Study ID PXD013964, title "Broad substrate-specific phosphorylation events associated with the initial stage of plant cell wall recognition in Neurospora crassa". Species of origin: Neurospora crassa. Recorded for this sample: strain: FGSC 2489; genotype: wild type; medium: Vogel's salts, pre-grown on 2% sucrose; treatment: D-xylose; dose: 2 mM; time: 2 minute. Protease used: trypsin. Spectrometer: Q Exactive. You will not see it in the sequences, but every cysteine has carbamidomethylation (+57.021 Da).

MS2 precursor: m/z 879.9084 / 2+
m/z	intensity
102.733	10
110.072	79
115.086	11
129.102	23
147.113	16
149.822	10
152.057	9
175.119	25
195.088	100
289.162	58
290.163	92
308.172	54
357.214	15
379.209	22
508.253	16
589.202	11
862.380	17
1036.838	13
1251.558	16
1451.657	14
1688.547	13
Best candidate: HGIAESEEEASASSNLK (confidence 90%)
Calculated mass: 1757.8068 Da
Matched intensity: 69%
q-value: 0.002
Precursor neutral mass: 1757.802 Da
Residues the ladder does not order: H1-G2, S6-L16
Peak assignments: 110.072 (immonium H); 129.102 (y1-H2O); 147.113 (y1); 195.088 (b2); 290.163 (b3-H2O); 308.172 (b3); 357.214 (y3-NH3); 379.209 (b4); 508.253 (b5); 1451.657 (y14)